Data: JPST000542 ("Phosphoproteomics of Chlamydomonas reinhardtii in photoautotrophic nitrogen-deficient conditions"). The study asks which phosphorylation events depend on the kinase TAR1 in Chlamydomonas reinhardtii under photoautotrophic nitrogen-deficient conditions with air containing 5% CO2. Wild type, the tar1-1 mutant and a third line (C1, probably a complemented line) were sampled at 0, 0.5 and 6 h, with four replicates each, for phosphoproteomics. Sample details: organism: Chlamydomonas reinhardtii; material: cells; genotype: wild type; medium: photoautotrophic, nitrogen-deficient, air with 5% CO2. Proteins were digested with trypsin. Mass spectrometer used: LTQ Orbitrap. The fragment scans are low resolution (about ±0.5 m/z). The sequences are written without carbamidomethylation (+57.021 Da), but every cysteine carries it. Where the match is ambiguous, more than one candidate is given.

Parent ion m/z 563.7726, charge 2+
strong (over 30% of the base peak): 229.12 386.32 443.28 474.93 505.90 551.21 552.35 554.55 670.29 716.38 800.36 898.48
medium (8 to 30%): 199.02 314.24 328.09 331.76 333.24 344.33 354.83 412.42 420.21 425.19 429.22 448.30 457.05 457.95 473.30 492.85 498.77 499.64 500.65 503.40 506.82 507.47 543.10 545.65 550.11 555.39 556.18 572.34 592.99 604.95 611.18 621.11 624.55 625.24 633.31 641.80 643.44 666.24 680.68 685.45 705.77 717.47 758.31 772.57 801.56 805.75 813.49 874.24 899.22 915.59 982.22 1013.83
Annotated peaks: 314.24 [y2 +S(+79.97)K], 670.29 [y6], 898.48 [y8 +DI], 507.47 [y9++ +D], 229.12 [b2 +ID], 344.33 [b3 +D], 643.44 [b6 +IVS], 813.49 [b8 +GL], 386.32 [y4-H3PO4], 473.30 [y5-H3PO4], 572.34 [y6-H3PO4], 685.45 [y7-H3PO4], 800.36 [y8-H3PO4], 915.59 [y9-H3PO4], 429.22 [a4], 554.55 [p-H2O++], 801.56 [y8-H3PO4 M+1]
Putative peptide: IDDIVSGLS(+79.97)K, 0.99
Chemical formula: C45H80N11O20P
Calculated mass: 1125.5319 Da
Precursor error: -1.1 ppm
Share of listed intensity explained: 41%
Bond coverage: 6 of 9
Residues the ladder does not order: V5-S6, G7-L8, S9-K10